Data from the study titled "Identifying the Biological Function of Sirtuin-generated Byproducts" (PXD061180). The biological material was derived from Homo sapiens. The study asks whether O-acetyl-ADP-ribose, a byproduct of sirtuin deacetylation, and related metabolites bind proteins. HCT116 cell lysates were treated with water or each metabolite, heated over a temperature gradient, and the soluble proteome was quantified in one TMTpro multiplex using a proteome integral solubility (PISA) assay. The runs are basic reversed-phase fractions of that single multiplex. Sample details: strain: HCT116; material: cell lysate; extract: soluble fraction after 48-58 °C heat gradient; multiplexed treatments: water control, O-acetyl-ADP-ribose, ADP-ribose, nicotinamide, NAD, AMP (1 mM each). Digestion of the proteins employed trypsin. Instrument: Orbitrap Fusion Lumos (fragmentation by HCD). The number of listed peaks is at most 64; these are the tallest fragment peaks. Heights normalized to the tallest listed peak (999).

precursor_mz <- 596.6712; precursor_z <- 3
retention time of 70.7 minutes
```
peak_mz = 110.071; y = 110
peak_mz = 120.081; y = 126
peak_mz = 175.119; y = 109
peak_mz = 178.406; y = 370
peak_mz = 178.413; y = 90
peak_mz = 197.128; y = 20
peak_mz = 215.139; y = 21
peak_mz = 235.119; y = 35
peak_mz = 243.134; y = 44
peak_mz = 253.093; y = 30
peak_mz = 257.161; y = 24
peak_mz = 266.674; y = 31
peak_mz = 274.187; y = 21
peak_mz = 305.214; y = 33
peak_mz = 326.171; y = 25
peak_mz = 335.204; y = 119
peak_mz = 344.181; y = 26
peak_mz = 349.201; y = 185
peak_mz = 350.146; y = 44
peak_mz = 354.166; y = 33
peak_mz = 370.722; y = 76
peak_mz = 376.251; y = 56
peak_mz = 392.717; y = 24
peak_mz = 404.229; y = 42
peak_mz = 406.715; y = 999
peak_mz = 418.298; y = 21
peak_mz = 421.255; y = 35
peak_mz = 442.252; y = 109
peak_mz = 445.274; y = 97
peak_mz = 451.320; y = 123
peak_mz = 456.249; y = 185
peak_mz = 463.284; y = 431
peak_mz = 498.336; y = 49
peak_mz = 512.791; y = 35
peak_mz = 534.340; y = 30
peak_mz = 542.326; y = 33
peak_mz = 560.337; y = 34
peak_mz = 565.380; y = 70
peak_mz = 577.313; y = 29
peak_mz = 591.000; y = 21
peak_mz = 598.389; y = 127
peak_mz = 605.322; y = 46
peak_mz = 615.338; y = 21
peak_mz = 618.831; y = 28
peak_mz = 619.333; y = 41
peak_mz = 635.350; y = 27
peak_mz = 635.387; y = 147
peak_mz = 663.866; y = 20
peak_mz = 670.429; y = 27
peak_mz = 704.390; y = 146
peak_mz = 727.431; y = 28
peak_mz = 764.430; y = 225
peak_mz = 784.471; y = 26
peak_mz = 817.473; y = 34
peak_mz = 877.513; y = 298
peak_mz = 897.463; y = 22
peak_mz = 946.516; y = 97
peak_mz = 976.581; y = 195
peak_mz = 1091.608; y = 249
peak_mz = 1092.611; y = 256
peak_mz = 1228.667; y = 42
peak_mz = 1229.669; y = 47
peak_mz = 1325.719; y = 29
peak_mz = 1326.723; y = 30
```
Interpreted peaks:
y1 +R	175.12
y2 +V	274.19
y3 +F	421.26
y4 +I	534.34
y5 +T	635.39
y6 +E	764.43
y7 +L	877.51
y8 +V	976.58
y9 +D	1091.61
y10 +H	1228.67
y11 +P	1325.72
b1 +(tmtpro)-A	376.25
b2 +S	463.28
b3 +P	560.34
b4++ +H	349.20
b5++ +D	406.72
b6++ +V	456.25
b7++ +L	512.79
b8++ +E	577.31
y2-NH3	257.16
y3-NH3	404.23
b2-H2O	445.27
b3-H2O	542.33
b9-H2O++	618.83
precursor-NH3+++	591.00
int. TI-H2O	197.13
int. TI	215.14
int. PH	235.12
int. LE	243.13
int. HD	253.09
int. LET-H2O	326.17
int. LET	344.18
int. PHD	350.15
immonium H	110.07
immonium F	120.08
intact tag	305.21
b9-H2O++ iso1	619.33
y9 iso1	1092.61
y10 iso1	1229.67
y11 iso1	1326.72
Interpretation: (tmtpro)-ASPHDVLETIFVR [very high]
Theoretical neutral mass: 1786.9902 Da; Error: +0.9 ppm; Intensity explained: 72%; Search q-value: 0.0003; Protein match: Autophagy-related protein 13 (ATG13, O75143); Precursor neutral mass: 1786.992 Da; Order not fixed by the main ion series: none